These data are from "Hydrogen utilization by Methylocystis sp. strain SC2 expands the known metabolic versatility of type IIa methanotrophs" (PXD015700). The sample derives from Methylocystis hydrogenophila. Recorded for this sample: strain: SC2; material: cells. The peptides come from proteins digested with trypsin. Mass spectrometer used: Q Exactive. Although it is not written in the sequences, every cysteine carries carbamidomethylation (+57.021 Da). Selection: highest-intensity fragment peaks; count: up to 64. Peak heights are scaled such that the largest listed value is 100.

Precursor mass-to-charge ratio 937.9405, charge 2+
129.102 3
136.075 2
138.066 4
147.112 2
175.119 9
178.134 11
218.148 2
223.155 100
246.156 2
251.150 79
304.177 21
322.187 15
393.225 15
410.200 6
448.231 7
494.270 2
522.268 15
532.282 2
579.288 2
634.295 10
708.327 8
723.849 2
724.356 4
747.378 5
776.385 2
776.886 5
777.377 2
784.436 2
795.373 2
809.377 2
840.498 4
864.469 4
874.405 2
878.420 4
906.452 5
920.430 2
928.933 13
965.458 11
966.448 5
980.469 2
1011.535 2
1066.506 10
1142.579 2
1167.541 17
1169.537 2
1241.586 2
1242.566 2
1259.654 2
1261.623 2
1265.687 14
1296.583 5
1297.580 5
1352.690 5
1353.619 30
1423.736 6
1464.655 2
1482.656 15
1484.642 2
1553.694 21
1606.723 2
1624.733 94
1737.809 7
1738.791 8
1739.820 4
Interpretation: HIAAEGETTSMLGEMAAR 99%
Mods: none
Formula: C76H127N23O28S2
Calculated mass: 1873.8662 Da
Mass error: +0.1 ppm
Explained intensity: 81%
Backbone bonds with an ion: 15 of 17
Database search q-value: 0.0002
Source protein: Beta-ketoacyl-[acyl-carrier-protein] synthase III (fabH, A0ABX6EL59)
Position in protein: 46-63
Observed mass: 1873.866 Da
Residues whose order the peaks leave open: G13-E14, M15-A16
Peak identities: 175.119 -> y1+, 223.155 -> a2+, 246.156 -> y2+, 251.150 -> b2+, 304.177 -> b3-H2O+, 322.187 -> b3+, 393.225 -> b4+, 448.231 -> y4+, 494.270 -> a5+, 522.268 -> b5+, 579.288 -> b6+, 634.295 -> y6+, 708.327 -> b7+, 747.378 -> y7+, 809.377 -> b8+, 878.420 -> y8+, 928.933 -> prec-H2O++, 965.458 -> y9+, 1066.506 -> y10+, 1167.541 -> y11+, 1241.586 -> b12+, 1296.583 -> y12+, 1297.580 -> y12+ 13C, 1353.619 -> y13+, 1464.655 -> y14-H2O+, 1482.656 -> y14+, 1553.694 -> y15+, 1606.723 -> y16-H2O+, 1624.733 -> y16+, 1737.809 -> y17+